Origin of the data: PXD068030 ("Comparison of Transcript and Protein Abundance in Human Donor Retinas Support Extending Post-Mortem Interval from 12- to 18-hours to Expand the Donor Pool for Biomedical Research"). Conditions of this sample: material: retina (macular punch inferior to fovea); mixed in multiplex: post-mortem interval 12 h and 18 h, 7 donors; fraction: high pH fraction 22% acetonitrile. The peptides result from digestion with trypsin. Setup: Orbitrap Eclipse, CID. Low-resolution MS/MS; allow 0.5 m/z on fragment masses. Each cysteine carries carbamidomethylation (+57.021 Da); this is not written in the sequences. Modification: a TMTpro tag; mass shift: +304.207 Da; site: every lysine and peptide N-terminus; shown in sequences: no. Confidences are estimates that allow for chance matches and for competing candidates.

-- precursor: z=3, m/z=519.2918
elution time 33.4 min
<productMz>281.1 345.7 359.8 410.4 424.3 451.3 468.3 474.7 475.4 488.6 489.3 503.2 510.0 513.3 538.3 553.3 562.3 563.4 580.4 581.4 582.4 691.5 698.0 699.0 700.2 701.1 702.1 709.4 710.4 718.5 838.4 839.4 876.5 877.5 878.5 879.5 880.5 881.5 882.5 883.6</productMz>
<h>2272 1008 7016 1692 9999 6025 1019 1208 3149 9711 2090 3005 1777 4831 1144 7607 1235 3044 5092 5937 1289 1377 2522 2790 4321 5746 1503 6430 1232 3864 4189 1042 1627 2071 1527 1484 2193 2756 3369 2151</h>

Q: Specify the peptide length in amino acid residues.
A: It has 7 residues.

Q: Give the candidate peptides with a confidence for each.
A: YLHEEEK - confident, 99%

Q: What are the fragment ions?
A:
451.3 y(1)
580.4 y(2)
709.4 y(3)
838.4 y(4)
468.3 b(1)
581.4 b(2)
718.5 b(3)
359.8 b(3)^2+
424.3 b(4)^2+
562.3 y(2)-H2O
488.6 y(5)^2+ or b(5)^2+
553.3 a(2) or b(6)^2+
563.4 b(2)-H2O or y(2)-NH3
513.3 prec-H2O^3+
582.4 b(2) isotope
710.4 y(3) isotope
839.4 y(4) isotope

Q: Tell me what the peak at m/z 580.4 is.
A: The identity of the m/z 580.4 peak is y(2): the last 2 residues (EK), charge 1+.

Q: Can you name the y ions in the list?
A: y1, y2, y3 and y4.

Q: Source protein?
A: Sickle tail protein homolog (KIAA1217, Q5T5P2), residues 714 to 720.

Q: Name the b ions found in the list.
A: b1, b2, b3 and b4.